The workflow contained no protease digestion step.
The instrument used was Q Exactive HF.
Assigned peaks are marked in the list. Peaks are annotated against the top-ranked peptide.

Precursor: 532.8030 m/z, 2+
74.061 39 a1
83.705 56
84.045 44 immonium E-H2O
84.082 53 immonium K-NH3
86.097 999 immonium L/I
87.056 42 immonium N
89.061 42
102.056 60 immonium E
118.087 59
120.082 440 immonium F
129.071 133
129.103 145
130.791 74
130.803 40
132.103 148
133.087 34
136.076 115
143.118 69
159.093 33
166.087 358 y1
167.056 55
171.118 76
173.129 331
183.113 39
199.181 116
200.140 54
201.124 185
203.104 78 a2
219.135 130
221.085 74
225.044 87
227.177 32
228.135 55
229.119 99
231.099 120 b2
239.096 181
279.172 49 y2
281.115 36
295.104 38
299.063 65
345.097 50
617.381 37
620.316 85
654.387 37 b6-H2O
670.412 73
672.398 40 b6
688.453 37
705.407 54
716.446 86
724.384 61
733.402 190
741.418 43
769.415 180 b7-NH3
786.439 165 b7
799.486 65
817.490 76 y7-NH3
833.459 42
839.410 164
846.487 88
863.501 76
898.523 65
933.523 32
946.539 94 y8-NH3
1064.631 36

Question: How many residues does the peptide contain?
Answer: 9 residues.

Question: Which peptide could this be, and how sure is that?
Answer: {"TEKLSINLF": "very high, 98%"}

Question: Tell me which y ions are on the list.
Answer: y1 and y2.

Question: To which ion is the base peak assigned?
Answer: m/z 86.097, ion immonium L/I, the immonium ion of leucine or isoleucine.

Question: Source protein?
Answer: VPS35 endosomal protein-sorting factor-like (VPS35L, Q7Z3J2), residues 131 to 139.

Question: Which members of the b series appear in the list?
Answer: b2, b6 and b7.